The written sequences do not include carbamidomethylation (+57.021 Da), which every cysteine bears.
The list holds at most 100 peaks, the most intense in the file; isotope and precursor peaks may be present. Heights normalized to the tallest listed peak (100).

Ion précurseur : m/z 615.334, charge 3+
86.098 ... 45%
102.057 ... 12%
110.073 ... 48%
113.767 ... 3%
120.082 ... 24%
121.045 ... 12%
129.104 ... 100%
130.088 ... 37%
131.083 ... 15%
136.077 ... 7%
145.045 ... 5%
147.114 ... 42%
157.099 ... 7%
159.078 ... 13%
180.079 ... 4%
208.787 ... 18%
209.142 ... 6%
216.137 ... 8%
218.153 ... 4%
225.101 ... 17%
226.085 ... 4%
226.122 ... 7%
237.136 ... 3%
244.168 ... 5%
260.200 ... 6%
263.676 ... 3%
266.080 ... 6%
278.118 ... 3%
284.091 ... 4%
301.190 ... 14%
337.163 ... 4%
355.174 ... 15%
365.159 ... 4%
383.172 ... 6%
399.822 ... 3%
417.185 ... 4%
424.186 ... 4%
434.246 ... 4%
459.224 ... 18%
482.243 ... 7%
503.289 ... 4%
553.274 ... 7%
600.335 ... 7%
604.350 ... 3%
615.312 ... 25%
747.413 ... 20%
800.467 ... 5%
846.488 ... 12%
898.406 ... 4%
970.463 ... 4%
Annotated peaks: none
Rank 1: unassigned
Measured neutral mass: 1842.980 Da

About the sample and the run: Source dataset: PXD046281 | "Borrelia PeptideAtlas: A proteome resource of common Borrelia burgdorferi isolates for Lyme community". The sample is from Borreliella burgdorferi. The sample: strain: B31; time: stationary phase; method: Q Exactive.